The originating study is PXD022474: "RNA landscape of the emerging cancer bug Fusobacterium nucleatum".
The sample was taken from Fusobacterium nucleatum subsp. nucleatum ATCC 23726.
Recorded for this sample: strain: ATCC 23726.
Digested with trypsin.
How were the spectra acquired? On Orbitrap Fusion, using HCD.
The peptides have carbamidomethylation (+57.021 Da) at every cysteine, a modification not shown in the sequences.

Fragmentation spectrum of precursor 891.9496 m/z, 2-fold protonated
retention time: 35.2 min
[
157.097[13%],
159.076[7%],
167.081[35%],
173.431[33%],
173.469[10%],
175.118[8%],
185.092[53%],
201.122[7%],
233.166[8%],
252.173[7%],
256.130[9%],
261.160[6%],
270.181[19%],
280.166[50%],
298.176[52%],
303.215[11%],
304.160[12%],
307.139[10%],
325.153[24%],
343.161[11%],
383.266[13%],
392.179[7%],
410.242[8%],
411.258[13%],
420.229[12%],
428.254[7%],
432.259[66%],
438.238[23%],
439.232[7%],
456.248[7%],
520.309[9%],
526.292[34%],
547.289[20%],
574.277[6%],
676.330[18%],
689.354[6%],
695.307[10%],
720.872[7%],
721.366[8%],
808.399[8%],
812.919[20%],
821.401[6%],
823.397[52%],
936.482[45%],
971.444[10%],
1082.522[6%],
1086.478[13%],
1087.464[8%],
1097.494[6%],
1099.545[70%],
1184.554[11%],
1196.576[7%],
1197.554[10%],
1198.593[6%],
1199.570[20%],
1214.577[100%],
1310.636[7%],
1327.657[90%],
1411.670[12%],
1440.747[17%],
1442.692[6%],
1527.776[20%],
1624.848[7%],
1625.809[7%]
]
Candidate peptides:
1) SAPSIIDYLFEDERK	99%
Modified residues: none | Calculated monoisotopic mass: 1781.8836 Da | Error: +0.6 ppm | Intensity explained: 74% | Bond coverage: 12 of 14 | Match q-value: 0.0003 | Taxon: Fusobacterium nucleatum | Order not fixed by the main ion series: S1-A2, R14-K15
Peak annotations: 157.097 is internal PS-CO; 159.076 is b2; 167.081 is internal PS-H2O; 185.092 is internal PS; 201.122 is internal SI; 233.166 is internal LF-CO; 256.130 is b3; 261.160 is internal LF; 280.166 is internal PSI-H2O; 298.176 is internal PSI; 303.215 is y2; 325.153 is b4-H2O; 343.161 is b4; 428.254 is a5; 432.259 is y3; 438.238 is b5-H2O; 456.248 is b5; 526.292 is internal PSIID; 547.289 is y4; 676.330 is y5; 689.354 is internal PSIIDY; 720.872 is y11 2+; 812.919 is y13 2+; 823.397 is y6; 936.482 is y7; 1082.522 is y8-NH3; 1099.545 is y8; 1197.554 is y9-NH3; 1214.577 is y9; 1310.636 is y10-NH3; 1327.657 is y10; 1440.747 is y11; 1527.776 is y12